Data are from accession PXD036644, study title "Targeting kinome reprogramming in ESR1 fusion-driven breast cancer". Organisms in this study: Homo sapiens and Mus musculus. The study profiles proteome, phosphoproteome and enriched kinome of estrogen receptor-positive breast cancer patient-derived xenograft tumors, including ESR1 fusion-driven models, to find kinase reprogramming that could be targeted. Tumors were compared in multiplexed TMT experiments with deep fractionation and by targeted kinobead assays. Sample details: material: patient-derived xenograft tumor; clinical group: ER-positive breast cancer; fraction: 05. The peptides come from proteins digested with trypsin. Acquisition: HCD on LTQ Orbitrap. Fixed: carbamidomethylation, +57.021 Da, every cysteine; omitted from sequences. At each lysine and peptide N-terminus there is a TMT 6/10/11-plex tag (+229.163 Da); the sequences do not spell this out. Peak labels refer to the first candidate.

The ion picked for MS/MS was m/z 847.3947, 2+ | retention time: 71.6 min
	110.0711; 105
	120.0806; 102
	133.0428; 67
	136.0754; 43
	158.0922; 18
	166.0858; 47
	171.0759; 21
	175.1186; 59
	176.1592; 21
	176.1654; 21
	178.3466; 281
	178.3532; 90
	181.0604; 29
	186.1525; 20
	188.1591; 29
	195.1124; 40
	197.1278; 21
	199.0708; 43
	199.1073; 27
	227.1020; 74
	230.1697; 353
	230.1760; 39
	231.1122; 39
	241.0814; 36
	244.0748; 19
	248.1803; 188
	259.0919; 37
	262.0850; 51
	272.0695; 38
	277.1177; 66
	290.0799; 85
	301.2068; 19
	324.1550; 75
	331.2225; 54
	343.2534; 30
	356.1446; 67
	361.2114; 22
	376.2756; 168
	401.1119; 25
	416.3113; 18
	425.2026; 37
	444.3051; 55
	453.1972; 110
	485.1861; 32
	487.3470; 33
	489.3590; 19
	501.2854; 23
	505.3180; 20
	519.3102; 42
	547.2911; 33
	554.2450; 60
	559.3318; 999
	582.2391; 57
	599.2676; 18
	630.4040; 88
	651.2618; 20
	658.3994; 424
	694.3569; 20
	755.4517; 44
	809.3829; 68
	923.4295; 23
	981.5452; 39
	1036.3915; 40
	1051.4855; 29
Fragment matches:
166.0858: y1 +F
1036.3915: y8
331.2225: b1 +T
444.3051: b2 +I
559.3318: b3 +D
658.3994: b4 +V
755.4517: b5 +P
981.5452: b7 +PE
277.1177: y2-H2O
416.3113: a2
630.4040: a4
324.1550: internal-PPE
356.1446: internal-PEE
453.1972: internal-PPEE
485.1861: internal-PEEE
582.2391: internal-PPEEE
120.0806: F immonium
133.0428: C(cam) immonium
230.1697: cleaved tag
Best match: TIDVPPEEECEF
Posterior probability: 99%
Molecular formula: C71[13C]4H113N14[15N]O27S | Precursor mass error: -0.4 ppm | Explained intensity: 56% | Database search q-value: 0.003 | Protein: Trefoil factor 1 (TFF1, P04155) | Location: 73-84 | Precursor neutral mass: 1692.775 Da | Cleavage: one end was not made by the enzyme